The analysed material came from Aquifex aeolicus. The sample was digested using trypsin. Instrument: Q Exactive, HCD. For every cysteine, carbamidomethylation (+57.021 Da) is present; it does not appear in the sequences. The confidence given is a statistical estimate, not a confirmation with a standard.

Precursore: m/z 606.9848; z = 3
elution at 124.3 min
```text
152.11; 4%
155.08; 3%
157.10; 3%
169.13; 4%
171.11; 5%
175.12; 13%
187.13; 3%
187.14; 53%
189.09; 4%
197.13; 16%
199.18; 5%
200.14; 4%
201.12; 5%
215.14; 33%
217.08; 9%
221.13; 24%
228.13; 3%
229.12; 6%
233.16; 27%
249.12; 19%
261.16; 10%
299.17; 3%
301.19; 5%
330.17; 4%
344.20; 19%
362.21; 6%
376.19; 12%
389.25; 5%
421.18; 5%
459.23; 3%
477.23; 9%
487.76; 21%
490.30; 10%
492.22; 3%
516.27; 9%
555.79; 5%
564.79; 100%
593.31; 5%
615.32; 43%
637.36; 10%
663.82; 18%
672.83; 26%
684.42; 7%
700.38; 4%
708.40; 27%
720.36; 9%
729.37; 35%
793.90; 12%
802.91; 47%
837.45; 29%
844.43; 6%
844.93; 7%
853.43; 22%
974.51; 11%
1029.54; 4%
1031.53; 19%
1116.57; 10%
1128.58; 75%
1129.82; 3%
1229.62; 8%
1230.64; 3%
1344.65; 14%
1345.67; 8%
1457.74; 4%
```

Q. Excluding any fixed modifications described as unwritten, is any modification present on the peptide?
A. Negative.

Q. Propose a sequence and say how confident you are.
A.
* ITFLDTPGHEAFTTLR, almost certain

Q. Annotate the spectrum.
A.
- internal-PG, 155.08
- y1+, 175.12
- a2+, 187.14
- internal-DT-CO, 189.09
- b2-H2O+, 197.13
- internal-LD-CO, 201.12
- b2+, 215.14
- internal-DT, 217.08
- internal-TF-CO, 221.13
- internal-LD, 229.12
- internal-FL-CO, 233.16
- internal-TF, 249.12
- internal-FL, 261.16
- internal-LDT, 330.17
- b3-H2O+, 344.20
- b3+, 362.21
- internal-FLD, 376.19
- y3+, 389.25
- internal-PGHE, 421.18
- internal-TFLD, 477.23
- y8++, 487.76
- y4+, 490.30
- internal-PGHEA, 492.22
- y9++, 516.27
- y10-H2O++, 555.79
- y10++, 564.79
- y11++, 615.32
- y5+, 637.36
- y12-H2O++, 663.82
- y12++, 672.83
- y6+, 708.40
- y13-H2O++, 720.36
- y13++, 729.37
- y14-H2O++, 793.90
- y14++, 802.91
- y7+, 837.45
- y15-H2O++, 844.43
- y15-H2O++ iso1, 844.93
- y15++, 853.43
- y8+, 974.51
- y9+, 1031.53
- y10+, 1128.58
- y11+, 1229.62
- y12+, 1344.65
- y13+, 1457.74

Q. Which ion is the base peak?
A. The ion y10++ gives the peak at m/z 564.79; it corresponds to the last 10 residues (PGHEAFTTLR), charge 2+.

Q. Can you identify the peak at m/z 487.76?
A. The peak at m/z 487.76 comes from y8++, that is, the last 8 residues (HEAFTTLR), charge 2+.